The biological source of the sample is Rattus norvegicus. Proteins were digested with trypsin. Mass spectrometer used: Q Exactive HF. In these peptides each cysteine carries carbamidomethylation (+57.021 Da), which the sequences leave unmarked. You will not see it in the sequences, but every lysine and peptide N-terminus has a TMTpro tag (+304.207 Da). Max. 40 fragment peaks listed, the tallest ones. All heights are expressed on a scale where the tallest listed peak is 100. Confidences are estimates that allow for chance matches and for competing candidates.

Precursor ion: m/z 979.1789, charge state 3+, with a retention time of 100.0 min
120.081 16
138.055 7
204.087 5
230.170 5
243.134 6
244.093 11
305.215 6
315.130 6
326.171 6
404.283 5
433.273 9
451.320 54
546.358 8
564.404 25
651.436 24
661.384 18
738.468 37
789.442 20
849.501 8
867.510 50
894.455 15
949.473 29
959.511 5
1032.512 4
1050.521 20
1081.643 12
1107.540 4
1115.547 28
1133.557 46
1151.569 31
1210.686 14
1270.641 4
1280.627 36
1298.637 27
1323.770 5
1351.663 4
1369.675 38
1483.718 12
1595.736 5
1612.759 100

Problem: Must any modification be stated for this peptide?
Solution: Modifications to report: none.

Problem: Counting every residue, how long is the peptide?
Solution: The peptide has 20 residues.

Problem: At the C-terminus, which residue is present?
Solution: K, lysine.

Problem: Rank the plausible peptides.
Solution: QLDQCTTFANEIETIESSLK - almost certain, 99%

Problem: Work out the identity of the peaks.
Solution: 120.08 imm(F), 243.13 internal EI, 244.09 internal DQ, 305.22 cleaved tag, 315.13 internal ANE, 433.27 b1, 451.32 y1, 546.36 b2, 564.40 y2, 651.44 y3, 661.38 b3, 738.47 y4, 789.44 b4, 849.50 y5-H2O, 867.51 y5, 949.47 b5, 1032.51 b6-H2O, 1050.52 b6, 1081.64 y7, 1133.56 b7-H2O, 1151.57 b7, 1210.69 y8, 1270.64 a8, 1280.63 b8-H2O, 1298.64 b8, 1323.77 y9, 1351.66 b9-H2O, 1369.68 b9, 1483.72 b10, 1595.74 b11-NH3, 1612.76 b11

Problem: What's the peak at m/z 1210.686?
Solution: m/z 1210.686 corresponds to y8, i.e. the last 8 residues (ETIESSLK), charge 1+.

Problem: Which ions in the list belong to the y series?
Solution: y1, y2, y3, y4, y5, y7, y8 and y9.

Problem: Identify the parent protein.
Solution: Utrophin (Utrn, G3V7L1), residues 1055 to 1074.